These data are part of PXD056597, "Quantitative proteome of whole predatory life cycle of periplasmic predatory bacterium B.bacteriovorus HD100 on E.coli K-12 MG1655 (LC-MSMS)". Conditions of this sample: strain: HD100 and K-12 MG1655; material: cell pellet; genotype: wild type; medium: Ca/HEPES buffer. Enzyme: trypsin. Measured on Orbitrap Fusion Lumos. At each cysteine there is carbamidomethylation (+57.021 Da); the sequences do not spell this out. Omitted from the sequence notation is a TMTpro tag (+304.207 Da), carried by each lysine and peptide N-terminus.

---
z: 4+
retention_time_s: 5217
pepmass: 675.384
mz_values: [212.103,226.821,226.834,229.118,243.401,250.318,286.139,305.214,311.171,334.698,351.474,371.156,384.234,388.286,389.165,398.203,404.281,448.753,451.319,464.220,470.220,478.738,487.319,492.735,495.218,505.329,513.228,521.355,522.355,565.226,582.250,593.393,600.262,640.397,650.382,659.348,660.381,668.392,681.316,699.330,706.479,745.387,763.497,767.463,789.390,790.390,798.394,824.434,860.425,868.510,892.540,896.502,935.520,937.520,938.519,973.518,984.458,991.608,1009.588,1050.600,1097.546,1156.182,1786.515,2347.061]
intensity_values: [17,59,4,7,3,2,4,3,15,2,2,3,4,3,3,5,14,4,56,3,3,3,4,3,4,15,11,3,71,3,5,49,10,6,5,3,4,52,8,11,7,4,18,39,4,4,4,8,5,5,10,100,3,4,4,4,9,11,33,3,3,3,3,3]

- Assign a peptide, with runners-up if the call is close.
  VTYVEIPNVSDSVVEGLAAK (confidence 0.99)

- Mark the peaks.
  212.103  int. PN
229.118  int. VE
286.139  int. VEG
305.214  cleaved tag
311.171  int. PNV
389.165  int. VSDS
398.203  int. PNVS
404.281  b1
451.319  y1
487.319  b2-H2O
505.329  b2
513.228  int. PNVSD
522.355  y2
593.393  y3
600.262  int. PNVSDS
640.397  a3
650.382  b3-H2O
668.392  b3
706.479  y4
763.497  y5
767.463  b4
868.510  a5
892.540  y6
896.502  b5
991.608  y7
1009.588  b6

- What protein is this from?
  Uncharacterized protein (Bd0500, Q6MQG8), residues 56 to 75.

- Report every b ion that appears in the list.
  b1, b2, b3, b4, b5 and b6.

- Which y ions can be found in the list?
  y1, y2, y3, y4, y5, y6 and y7.

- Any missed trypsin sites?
  No missed sites.